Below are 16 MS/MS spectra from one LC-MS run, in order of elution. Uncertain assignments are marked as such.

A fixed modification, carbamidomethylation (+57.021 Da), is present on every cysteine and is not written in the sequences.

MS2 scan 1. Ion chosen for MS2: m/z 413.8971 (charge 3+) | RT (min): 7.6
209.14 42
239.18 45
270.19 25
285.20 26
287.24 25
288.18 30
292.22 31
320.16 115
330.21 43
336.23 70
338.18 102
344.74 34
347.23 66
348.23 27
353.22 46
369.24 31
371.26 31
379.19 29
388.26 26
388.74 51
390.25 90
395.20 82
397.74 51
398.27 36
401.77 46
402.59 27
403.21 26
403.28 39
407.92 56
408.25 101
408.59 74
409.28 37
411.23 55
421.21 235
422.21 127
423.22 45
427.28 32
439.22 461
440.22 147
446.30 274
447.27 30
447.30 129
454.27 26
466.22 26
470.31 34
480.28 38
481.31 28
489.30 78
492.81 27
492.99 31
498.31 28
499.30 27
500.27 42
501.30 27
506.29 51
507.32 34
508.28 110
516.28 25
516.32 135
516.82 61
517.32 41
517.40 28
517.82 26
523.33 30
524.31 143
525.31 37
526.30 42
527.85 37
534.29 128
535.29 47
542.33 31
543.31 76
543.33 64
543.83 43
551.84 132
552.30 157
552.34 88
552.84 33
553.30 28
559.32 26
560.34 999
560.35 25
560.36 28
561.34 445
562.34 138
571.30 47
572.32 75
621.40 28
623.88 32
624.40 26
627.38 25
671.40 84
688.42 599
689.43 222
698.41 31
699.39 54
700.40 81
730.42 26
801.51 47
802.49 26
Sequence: HAELTHLKKY
Estimated confidence: 95%
Mass error: -6.2 ppm | Matched intensity: 23% | Bonds covered: 5 of 9 | Source protein: Isoform 3 of Protein sidekick-1 (SDK1, Q7Z5N4-3) | Protein positions: 1641-1650 | Residues whose order the peaks leave open: H6-Y10
Peak labels: 209.14 = b2; 320.16 = b3-H2O; 338.18 = b3; 395.20 = y6++; 408.25 = precursor-H2O+++; 421.21 = y3-NH3; 516.32 = y8++; 534.29 = b5-H2O or y4-NH3; 551.84 = y9++; 552.30 = b5; 671.40 = b6-H2O or y5-NH3; 688.42 = y5

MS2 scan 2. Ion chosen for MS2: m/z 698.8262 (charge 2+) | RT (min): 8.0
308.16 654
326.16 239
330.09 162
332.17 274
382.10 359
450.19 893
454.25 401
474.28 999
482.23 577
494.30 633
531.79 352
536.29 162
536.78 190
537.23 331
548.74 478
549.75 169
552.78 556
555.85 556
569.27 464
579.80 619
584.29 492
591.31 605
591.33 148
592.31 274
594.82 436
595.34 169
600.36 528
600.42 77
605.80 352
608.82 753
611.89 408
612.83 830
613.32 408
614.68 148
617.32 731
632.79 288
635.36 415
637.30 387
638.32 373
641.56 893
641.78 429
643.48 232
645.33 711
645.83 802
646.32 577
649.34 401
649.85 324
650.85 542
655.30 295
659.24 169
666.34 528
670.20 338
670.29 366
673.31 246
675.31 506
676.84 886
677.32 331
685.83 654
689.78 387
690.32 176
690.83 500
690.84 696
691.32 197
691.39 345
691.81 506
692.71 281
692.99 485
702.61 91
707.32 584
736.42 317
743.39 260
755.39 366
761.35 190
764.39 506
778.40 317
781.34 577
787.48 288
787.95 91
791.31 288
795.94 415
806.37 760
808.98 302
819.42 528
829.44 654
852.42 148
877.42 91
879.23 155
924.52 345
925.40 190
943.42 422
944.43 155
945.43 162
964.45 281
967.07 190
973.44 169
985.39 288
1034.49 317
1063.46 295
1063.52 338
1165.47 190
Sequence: GDYNKEVHKSGY
Estimated confidence: 99%
Mass error: -2.9 ppm | Matched intensity: 20% | Bonds covered: 7 of 11 | Source protein: Ezrin (EZR, P15311) | Protein positions: 135-146 | Residues whose order the peaks leave open: G1-D2, Y3-N4, S10-Y12
Peak labels: 308.16 = a3; 326.16 = y3; 450.19 = b4; 454.25 = y4; 474.28 = y8++; 536.29 = b9++; 591.31 = y5; 612.83 = y10++; 673.31 = y6-NH3; 689.78 = precursor-H2O++; 707.32 = b6; 806.37 = b7; 819.42 = y7; 943.42 = b8; 944.43 = b8 13C

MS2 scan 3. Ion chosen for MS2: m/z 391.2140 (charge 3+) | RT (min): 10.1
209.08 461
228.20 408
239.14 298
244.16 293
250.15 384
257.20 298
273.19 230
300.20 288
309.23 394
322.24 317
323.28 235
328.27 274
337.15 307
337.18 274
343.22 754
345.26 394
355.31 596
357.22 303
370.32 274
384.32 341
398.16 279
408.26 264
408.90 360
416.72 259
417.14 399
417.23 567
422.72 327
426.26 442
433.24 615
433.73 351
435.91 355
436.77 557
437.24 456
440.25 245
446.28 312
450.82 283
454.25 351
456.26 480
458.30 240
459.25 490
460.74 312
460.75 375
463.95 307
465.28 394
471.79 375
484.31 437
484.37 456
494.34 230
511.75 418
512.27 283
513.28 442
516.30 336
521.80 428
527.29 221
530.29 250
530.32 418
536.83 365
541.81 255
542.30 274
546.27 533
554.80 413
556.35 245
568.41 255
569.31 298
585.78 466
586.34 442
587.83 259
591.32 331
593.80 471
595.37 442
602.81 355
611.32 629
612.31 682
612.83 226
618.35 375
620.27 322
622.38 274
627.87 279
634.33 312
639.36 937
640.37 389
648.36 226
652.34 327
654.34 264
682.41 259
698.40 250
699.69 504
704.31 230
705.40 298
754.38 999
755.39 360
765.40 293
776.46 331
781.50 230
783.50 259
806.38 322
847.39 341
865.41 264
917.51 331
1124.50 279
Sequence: no confident match

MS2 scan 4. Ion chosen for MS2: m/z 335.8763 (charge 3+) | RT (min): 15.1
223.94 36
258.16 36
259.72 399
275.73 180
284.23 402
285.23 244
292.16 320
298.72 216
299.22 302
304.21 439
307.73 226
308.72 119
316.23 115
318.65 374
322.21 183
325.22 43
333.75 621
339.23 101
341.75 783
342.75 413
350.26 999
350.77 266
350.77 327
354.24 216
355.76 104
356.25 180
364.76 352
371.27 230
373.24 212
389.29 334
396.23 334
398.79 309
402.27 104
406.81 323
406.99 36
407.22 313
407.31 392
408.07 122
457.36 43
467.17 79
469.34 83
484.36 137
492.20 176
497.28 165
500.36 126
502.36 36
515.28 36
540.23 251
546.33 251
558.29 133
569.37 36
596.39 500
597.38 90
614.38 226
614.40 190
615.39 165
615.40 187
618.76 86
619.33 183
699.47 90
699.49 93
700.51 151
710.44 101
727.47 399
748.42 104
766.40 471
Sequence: not identified

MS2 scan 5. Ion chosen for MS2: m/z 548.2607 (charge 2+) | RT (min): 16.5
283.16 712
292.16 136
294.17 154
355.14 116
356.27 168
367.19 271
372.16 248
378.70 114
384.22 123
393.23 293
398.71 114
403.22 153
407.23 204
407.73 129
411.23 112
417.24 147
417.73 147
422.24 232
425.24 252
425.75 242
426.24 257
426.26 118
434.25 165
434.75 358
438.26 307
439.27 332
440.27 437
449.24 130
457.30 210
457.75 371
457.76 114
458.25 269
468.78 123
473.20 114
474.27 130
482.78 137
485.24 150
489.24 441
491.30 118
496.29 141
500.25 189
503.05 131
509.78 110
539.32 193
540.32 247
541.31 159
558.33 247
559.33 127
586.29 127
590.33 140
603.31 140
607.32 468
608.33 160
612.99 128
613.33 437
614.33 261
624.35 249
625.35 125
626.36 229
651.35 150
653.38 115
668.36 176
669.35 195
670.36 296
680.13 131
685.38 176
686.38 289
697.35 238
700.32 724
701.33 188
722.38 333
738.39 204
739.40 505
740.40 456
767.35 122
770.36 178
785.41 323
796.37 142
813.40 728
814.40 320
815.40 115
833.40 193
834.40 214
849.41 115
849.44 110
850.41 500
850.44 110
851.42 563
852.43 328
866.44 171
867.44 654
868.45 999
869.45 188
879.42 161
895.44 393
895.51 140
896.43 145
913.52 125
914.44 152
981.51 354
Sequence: AEKCPNLTY
Estimated confidence: 98%
Mass error: +0.2 ppm | Matched intensity: 22% | Bonds covered: 7 of 8 | Source protein: Acidic leucine-rich nuclear phosphoprotein 32 family member E (ANP32E, Q9BTT0) | Protein positions: 84-92 | Residues whose order the peaks leave open: A1-E2
Peak labels: 283.16 = y2; 457.75 = b8++; 489.24 = b4; 539.32 = precursor-H2O++; 586.29 = b5; 590.33 = y5-NH3; 607.32 = y5; 608.33 = y5 13C; 700.32 = b6; 701.33 = b6 13C; 767.35 = y6; 796.37 = b7-NH3; 813.40 = b7; 814.40 = b7 13C; 895.44 = y7; 914.44 = b8

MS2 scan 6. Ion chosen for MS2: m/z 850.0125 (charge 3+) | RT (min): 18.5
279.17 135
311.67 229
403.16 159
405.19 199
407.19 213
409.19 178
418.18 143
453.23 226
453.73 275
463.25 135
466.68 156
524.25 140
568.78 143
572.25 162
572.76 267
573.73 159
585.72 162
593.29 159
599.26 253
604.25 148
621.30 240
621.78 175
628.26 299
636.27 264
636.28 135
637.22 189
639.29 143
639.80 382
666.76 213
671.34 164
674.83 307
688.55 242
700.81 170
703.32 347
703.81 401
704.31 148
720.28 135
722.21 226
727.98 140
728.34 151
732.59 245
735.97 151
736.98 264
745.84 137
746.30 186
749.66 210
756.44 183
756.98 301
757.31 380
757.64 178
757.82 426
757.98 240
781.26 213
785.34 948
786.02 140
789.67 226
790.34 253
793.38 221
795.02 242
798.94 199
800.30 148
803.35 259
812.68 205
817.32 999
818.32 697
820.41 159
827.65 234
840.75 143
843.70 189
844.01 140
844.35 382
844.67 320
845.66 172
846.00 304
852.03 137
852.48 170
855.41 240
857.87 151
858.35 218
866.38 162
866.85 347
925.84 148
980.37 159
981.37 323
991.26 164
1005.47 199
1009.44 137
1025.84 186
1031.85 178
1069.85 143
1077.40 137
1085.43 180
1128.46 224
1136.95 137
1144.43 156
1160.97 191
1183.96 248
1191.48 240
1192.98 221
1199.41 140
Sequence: SHGGQGPPEGMNQQYYPDGHNDY
Estimated confidence: 90%
Mass error: +0.4 ppm | Matched intensity: 15% | Bonds covered: 9 of 22 | Source protein: Protein SSXT (SS18, Q15532) | Protein positions: 276-298 | Residues whose order the peaks leave open: S1-G6, P8-M11, N12-Q13, D18-D22
Peak labels: 524.25 = b6; 621.30 = b7; 639.29 = b13++; 703.32 = b14++; 720.28 = y6; 757.31 = y12++; 817.32 = y7; 844.35 = precursor-H2O+++; 866.85 = b16++; 980.37 = y8; 1183.96 = b22++

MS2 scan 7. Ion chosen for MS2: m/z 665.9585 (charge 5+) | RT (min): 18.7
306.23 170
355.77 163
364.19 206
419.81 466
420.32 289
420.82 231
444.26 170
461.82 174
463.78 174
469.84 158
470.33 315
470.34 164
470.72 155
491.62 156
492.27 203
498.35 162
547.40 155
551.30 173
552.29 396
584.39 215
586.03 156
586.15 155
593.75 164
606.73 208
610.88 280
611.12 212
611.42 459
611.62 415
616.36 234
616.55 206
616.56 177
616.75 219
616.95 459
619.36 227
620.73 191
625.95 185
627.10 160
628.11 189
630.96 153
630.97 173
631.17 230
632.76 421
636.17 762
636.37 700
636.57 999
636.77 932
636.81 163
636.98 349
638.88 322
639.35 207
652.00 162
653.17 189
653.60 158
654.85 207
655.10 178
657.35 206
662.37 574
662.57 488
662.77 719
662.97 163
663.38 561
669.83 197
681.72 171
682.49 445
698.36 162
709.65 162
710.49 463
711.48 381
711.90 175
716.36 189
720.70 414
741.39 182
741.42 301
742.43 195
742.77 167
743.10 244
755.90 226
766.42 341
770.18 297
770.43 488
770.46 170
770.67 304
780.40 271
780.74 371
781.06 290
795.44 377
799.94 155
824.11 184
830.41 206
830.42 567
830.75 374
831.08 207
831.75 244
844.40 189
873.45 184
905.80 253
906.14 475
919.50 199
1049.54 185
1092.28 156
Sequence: KRNIVVKTVEMRDGEVIKESKQEHKDVM
Estimated confidence: 90%
Mass error: -2.6 ppm | Matched intensity: 16% | Bonds covered: 7 of 27 | Source protein: Glial fibrillary acidic protein (GFAP, P14136) | Protein positions: 405-432 | Residues whose order the peaks leave open: K1-V5, V9-E10, M11-H24, D26-M28
Peak labels: 355.77 = b6++; 364.19 = y3; 419.81 = b7++; 470.33 = b8++; 492.27 = y4; 584.39 = b10++; 611.42 = b5; 662.37 = precursor-H2O^5; 710.49 = b6; 720.70 = y18+++; 830.42 = y21+++; 906.14 = y23+++

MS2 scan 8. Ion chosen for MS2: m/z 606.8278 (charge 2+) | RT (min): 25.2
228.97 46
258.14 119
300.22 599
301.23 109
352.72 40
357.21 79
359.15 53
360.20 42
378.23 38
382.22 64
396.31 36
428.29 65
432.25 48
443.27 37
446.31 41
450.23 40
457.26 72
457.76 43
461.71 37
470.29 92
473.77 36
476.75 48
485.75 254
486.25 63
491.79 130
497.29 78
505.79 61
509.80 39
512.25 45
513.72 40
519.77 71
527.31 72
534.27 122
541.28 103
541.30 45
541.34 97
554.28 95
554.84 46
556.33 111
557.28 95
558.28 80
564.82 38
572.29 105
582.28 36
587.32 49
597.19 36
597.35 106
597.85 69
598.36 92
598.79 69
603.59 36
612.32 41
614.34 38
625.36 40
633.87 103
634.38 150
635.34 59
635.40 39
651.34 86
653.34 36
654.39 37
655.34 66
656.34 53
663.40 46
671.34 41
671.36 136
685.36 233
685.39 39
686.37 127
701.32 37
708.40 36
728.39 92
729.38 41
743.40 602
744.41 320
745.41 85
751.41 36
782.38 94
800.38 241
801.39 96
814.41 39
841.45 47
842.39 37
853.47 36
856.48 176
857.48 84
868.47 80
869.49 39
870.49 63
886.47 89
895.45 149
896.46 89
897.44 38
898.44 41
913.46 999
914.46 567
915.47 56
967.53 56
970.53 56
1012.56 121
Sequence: VEKAQDEIPAL
Estimated confidence: 99%
Mass error: +1.1 ppm | Matched intensity: 36% | Bonds covered: 7 of 10 | Source protein: 26S proteasome regulatory subunit 6B (PSMC4, P43686) | Protein positions: 8-18 | Residues whose order the peaks leave open: V1-K3, P9-A10
Peak labels: 300.22 = y3; 357.21 = b3; 428.29 = b4; 541.28 = b10++; 556.33 = b5; 653.34 = b6-H2O; 654.39 = b6-NH3; 671.36 = b6; 782.38 = b7-H2O; 800.38 = b7; 801.39 = b7 13C; 856.48 = y8; 857.48 = y8 13C; 895.45 = b8-H2O; 913.46 = b8; 914.46 = b8 13C; 967.53 = y9-NH3

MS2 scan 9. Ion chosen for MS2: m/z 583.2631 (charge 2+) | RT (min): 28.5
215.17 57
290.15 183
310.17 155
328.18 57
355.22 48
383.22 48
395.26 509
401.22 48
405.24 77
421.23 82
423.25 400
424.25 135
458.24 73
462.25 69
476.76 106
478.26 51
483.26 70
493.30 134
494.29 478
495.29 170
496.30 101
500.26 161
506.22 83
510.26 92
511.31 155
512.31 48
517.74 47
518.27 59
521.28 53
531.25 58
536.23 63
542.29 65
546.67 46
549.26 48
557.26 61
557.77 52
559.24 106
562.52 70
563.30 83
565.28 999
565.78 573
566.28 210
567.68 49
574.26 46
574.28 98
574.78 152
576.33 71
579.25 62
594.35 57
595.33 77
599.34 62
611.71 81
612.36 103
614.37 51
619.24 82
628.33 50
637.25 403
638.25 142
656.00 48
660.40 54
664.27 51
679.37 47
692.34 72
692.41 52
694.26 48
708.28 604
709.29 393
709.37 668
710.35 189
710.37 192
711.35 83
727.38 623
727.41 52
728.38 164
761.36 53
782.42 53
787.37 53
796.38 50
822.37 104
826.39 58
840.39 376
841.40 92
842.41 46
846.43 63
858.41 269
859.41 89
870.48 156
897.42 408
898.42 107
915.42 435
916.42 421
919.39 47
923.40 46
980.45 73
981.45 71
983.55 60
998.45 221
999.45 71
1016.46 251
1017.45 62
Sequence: QPTLATDMGTM
Estimated confidence: 90%
Mass error: -3.3 ppm | Matched intensity: 34% | Bonds covered: 6 of 10 | Residues whose order the peaks leave open: Q1-A5
Peak labels: 290.15 = y3-H2O; 310.17 = b3-NH3; 421.23 = y4-H2O; 423.25 = b4-NH3; 424.25 = b4-NH3 13C; 493.30 = b5-H2O; 511.31 = b5; 512.31 = b5 13C; 536.23 = y5-H2O; 574.28 = precursor-H2O++; 594.35 = b6-H2O; 595.33 = b6-NH3; 612.36 = b6; 709.37 = b7-H2O; 727.38 = b7; 840.39 = b8-H2O; 858.41 = b8; 859.41 = b8 13C; 897.42 = b9-H2O; 915.42 = b9; 998.45 = b10-H2O; 1016.46 = b10; 1017.45 = b10 13C

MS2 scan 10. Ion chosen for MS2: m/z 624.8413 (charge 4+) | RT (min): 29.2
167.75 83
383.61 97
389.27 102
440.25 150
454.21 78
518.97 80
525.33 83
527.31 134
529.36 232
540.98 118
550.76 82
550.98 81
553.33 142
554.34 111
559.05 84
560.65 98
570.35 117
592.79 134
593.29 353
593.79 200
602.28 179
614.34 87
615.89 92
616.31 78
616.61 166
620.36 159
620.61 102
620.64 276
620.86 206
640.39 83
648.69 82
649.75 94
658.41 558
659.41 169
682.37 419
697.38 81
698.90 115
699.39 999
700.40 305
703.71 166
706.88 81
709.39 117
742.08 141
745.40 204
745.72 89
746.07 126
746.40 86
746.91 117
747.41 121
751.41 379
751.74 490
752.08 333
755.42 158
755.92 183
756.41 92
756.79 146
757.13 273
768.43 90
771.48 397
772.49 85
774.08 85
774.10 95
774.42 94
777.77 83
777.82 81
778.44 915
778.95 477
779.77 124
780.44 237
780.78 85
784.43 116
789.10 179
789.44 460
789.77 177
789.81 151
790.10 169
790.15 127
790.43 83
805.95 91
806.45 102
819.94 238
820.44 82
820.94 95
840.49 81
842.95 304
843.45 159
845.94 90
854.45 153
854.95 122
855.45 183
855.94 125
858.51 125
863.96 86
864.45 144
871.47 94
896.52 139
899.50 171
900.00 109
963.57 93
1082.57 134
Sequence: QARTIEIEGLRGANESLERQIL
Estimated confidence: 98%
Mass error: -3.8 ppm | Matched intensity: 37% | Bonds covered: 11 of 21 | Source protein: Alpha-internexin (INA, Q16352) | Protein positions: 320-341 | Residues whose order the peaks leave open: Q1-I5, G9-N14, R19-Q20
Peak labels: 529.36 = y4; 570.35 = b5; 620.64 = precursor-H2O++++; 658.41 = y5; 659.41 = y5 13C; 682.37 = b6-NH3; 699.39 = b6; 700.40 = b6 13C; 751.74 = b20+++; 755.42 = b14++; 771.48 = y6; 772.49 = y6 13C; 778.44 = y14++; 789.44 = b21+++; 819.94 = b15++; 842.95 = y15++; 858.51 = y7; 899.50 = y16++

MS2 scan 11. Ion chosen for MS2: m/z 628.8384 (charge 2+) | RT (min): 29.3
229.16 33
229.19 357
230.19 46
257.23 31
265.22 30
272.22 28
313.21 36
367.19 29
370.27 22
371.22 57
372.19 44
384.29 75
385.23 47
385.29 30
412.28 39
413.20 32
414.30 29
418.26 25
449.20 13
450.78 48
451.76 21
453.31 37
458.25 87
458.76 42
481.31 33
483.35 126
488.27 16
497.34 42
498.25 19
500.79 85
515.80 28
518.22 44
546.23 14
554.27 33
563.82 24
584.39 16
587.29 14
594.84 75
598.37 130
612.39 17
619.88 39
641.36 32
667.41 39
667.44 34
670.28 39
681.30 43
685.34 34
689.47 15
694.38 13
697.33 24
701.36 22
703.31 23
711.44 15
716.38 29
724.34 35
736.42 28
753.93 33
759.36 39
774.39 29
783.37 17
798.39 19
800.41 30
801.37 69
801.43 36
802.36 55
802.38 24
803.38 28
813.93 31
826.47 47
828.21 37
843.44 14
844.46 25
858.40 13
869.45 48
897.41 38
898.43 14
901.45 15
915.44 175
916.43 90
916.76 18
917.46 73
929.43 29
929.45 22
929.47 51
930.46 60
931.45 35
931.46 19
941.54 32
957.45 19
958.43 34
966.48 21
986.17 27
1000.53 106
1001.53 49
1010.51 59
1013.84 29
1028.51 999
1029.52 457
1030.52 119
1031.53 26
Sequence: VKGVVDSDDLPL
Estimated confidence: 99%
Mass error: -3.0 ppm | Matched intensity: 54% | Bonds covered: 8 of 11 | Source protein: Endoplasmin (HSP90B1, P14625) | Protein positions: 433-444 | Residues whose order the peaks leave open: V1-K2, G3-V4, P11-L12
Peak labels: 229.19 = y2; 257.23 = a3; 367.19 = b4-NH3; 384.29 = b4; 458.25 = b9++; 483.35 = b5; 598.37 = b6; 641.36 = y6-H2O; 667.41 = b7-H2O; 685.34 = b7; 774.39 = y7; 800.41 = b8; 897.41 = b9-H2O; 915.44 = b9; 916.43 = b9 13C; 1000.53 = a10; 1010.51 = b10-H2O; 1028.51 = b10; 1029.52 = y10; 1030.52 = y10 13C

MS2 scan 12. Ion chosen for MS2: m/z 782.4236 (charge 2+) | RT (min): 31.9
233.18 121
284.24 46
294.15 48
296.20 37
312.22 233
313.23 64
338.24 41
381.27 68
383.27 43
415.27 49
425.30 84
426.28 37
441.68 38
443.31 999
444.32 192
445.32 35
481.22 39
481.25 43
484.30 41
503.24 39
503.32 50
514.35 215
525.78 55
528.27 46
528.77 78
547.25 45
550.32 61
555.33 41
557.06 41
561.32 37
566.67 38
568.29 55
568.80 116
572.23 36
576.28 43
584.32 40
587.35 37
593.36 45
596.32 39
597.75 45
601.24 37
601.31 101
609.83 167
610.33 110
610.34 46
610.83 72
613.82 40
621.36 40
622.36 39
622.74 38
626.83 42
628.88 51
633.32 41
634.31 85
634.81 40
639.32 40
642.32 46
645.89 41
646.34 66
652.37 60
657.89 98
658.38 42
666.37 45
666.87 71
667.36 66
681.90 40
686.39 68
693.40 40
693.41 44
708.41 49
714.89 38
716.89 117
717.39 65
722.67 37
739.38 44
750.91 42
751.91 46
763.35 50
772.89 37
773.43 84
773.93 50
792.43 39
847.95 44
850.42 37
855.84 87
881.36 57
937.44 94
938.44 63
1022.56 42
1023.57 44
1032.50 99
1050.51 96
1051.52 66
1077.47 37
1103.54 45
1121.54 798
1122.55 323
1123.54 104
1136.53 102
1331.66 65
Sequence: VIAEHANDSLAPITL
Estimated confidence: 99%
Mass error: +1.4 ppm | Matched intensity: 49% | Bonds covered: 10 of 14 | Source protein: Electron transfer flavoprotein subunit alpha, mitochondrial (ETFA, P13804) | Protein positions: 24-38 | Residues whose order the peaks leave open: V1-A3, E4-H5, N7-D8
Peak labels: 233.18 = y2; 284.24 = b3; 425.30 = y4-H2O; 443.31 = y4; 444.32 = y4 13C; 514.35 = y5; 550.32 = b5; 593.36 = a6; 609.83 = b12++; 621.36 = b6; 716.89 = b14++; 717.39 = b7-H2O; 773.43 = precursor-H2O++; 850.42 = b8; 937.44 = b9; 938.44 = b9 13C; 1022.56 = a10; 1032.50 = b10-H2O; 1050.51 = b10; 1051.52 = b10 13C; 1103.54 = b11-H2O; 1121.54 = b11; 1122.55 = b11 13C; 1331.66 = b13

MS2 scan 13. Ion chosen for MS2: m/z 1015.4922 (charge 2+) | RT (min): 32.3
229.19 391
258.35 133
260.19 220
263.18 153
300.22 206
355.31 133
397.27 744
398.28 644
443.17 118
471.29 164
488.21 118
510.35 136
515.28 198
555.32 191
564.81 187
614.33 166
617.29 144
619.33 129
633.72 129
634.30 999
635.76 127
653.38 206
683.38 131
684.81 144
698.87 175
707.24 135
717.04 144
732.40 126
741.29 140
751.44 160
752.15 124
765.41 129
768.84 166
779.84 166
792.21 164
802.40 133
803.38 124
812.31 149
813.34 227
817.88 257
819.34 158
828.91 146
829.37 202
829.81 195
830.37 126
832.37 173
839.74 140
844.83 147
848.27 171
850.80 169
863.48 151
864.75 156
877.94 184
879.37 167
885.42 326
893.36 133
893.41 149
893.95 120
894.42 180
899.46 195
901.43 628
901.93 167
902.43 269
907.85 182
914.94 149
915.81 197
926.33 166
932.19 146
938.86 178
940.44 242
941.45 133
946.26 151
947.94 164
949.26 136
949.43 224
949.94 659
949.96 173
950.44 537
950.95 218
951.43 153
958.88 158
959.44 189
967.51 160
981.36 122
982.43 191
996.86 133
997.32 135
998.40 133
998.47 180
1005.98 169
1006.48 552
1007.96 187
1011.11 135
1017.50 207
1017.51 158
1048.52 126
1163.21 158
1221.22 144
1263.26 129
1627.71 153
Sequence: no confident match

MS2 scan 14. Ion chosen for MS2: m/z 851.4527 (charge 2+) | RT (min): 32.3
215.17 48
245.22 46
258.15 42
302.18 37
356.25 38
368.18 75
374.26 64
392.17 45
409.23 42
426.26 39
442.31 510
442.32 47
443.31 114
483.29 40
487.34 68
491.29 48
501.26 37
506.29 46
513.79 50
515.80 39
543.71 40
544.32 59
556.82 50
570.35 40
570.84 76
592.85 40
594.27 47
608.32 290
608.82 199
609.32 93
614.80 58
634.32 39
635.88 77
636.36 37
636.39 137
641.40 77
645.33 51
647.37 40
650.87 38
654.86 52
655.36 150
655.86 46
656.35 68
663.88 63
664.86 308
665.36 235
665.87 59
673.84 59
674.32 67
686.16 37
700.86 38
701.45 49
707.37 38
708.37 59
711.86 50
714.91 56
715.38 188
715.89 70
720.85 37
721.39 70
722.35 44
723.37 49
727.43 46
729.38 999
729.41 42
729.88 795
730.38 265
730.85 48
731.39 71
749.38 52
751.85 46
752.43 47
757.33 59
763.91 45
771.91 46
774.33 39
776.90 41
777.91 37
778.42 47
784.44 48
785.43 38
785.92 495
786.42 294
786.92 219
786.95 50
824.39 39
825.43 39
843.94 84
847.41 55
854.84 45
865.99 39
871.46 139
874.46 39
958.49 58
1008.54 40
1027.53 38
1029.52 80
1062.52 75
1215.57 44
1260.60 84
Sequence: RTALPTSGSSAGELELL
Estimated confidence: 99%
Mass error: -2.1 ppm | Matched intensity: 37% | Bonds covered: 12 of 16 | Source protein: Epsin-1 (EPN1, Q9Y6I3) | Protein positions: 411-427 | Residues whose order the peaks leave open: R1-T2, A3-L4, P5-T6, G12-E13
Peak labels: 245.22 = y2; 258.15 = b2; 356.25 = y3-H2O; 374.26 = y3; 442.31 = b4; 487.34 = y4; 608.32 = b13++; 655.36 = y6-H2O; 664.86 = b14++; 727.43 = b7; 729.38 = b15++; 784.44 = b8; 785.92 = b16++; 871.46 = b9; 958.49 = b10; 1029.52 = b11; 1062.52 = y11; 1215.57 = b13; 1260.60 = y13

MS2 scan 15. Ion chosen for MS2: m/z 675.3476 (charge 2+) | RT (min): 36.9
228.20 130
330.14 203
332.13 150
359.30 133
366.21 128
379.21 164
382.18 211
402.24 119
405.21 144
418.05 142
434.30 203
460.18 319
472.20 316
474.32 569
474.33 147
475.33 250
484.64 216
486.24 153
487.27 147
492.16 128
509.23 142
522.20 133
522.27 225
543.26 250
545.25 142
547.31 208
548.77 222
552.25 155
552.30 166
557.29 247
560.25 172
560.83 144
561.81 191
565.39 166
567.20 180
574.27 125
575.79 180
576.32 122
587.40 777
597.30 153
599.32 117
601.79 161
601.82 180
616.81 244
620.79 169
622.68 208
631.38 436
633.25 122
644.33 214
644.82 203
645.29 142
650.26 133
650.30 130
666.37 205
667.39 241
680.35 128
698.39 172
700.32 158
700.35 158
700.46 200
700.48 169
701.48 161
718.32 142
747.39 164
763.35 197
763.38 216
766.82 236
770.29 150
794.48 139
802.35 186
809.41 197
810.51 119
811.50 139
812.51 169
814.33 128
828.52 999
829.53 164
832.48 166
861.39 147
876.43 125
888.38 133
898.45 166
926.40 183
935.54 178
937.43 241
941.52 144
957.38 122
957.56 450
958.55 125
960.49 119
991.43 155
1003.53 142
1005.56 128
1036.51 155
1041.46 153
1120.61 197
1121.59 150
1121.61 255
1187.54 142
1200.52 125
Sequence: NDYEQLLDVKL
Estimated confidence: 99%
Mass error: -5.0 ppm | Matched intensity: 26% | Bonds covered: 7 of 10 | Source protein: Lamin-B1 (LMNB1, P20700) | Protein positions: 358-368 | Residues whose order the peaks leave open: N1-D2, V9-L11
Peak labels: 359.30 = y3; 474.32 = y4; 522.27 = b4; 587.40 = y5; 633.25 = b5-NH3; 650.26 = b5; 666.37 = precursor-H2O++; 700.46 = y6; 763.38 = b6; 811.50 = y7-NH3; 828.52 = y7; 829.53 = y7 13C; 876.43 = b7; 957.56 = y8; 958.55 = y8 13C; 991.43 = b8; 1120.61 = y9; 1121.59 = y9 13C

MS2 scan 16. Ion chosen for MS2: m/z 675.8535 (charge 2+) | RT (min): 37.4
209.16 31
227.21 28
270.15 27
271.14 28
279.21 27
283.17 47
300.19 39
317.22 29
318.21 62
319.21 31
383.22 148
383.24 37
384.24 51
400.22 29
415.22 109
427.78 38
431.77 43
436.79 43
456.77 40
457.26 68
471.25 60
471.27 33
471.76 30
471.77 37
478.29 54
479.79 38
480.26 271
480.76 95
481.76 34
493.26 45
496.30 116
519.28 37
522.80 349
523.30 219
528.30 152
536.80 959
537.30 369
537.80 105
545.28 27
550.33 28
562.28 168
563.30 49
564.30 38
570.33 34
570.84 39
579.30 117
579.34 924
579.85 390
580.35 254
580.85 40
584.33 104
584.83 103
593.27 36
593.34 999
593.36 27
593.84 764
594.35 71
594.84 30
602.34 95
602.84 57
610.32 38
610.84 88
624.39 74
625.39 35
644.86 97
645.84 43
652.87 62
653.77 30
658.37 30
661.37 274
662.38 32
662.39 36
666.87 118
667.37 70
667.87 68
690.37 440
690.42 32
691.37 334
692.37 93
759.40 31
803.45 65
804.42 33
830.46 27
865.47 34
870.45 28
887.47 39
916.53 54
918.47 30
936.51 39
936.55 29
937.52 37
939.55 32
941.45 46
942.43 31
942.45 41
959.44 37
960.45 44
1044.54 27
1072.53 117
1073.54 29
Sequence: (+42.01)-TRDFKPGDLIF
Estimated confidence: 98%
Mass error: -4.1 ppm | Matched intensity: 34% | Bonds covered: 7 of 10 | Source protein: PC4 and SFRS1-interacting protein (PSIP1, O75475) | Protein positions: 2-12 | Residues whose order the peaks leave open: T1-R2, P6-D8
Peak labels: 279.21 = y2; 283.17 = b2-NH3; 300.19 = b2; 415.22 = b3; 480.26 = b8++; 536.80 = b9++; 545.28 = b4-NH3; 562.28 = b4; 563.30 = b4 13C; 593.34 = b10++; 661.37 = y6; 666.87 = precursor-H2O++; 690.37 = b5; 936.51 = y8; 941.45 = b8-H2O; 959.44 = b8; 1072.53 = b9; 1073.54 = b9 13C

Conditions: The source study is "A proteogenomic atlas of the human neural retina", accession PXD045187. Sample source (organism): Homo sapiens. Sample conditions: material: neural retina; clinical group: healthy (no visual impairment). The proteins had been digested by chymotrypsin. Analysis was carried out on timsTOF Pro 2. Expect fragment mass errors of up to 0.5 m/z.